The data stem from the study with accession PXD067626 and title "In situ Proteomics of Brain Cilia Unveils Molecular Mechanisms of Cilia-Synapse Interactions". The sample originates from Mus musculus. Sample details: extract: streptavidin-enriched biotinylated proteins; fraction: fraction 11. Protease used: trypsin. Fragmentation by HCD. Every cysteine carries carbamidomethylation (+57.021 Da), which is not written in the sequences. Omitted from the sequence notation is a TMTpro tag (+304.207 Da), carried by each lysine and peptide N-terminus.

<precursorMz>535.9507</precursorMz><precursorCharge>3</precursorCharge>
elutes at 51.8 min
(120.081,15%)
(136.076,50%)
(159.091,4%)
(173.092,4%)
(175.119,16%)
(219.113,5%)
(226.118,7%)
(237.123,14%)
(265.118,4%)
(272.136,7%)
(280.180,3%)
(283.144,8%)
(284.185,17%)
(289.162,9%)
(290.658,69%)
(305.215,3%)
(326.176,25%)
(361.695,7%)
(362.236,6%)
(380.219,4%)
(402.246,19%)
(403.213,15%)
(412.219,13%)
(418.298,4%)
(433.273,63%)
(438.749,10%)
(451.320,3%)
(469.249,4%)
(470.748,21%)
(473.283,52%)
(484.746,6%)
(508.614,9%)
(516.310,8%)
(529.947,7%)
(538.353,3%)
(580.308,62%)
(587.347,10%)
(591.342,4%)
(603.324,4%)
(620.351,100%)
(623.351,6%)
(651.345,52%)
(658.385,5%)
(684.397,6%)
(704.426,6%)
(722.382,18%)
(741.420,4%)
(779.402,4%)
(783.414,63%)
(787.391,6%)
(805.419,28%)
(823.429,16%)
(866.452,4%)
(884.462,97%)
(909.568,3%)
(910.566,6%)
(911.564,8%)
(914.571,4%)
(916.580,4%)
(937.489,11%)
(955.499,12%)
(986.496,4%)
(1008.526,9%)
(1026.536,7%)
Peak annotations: imm F = 120.081; imm Y = 136.076; internal-AT = 173.092; y_1 = 175.119; internal-FA = 219.113; internal-TY-28 = 237.123; internal-TY = 265.118; y_2-17 = 272.136; y_2 = 289.162; whole tag = 305.215; b_1 = 362.236; y_3 = 402.246; b_2 = 433.273; y_8-18(2+) = 469.249; y_4 = 473.283; b_3-64 = 516.310; prec-18(3+) = 529.947; b_3 = 580.308; b_4-64 = 587.347; y_5-17 = 603.324; y_5 = 620.351; a_4 = 623.351; b_4 = 651.345; b_5-64 = 658.385; b_5 = 722.382; y_6 = 783.414; b_6-18 = 805.419; b_6 = 823.429; y_7-18 = 866.452; y_7 = 884.462; y_8-18 = 937.489; y_8 = 955.499; b_7 = 986.496; y_9-18 = 1008.526; y_9 = 1026.536
Suggested sequence: GAM(+15.99)AATYFALNR, 99%
Modifications: oxidation on M3
Elemental formula: C65[13C]7H113N17[15N]2O20S
Calculated mass: 1604.8306 Da
Matched intensity: 74%
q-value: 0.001
Order not shown by the fragments: none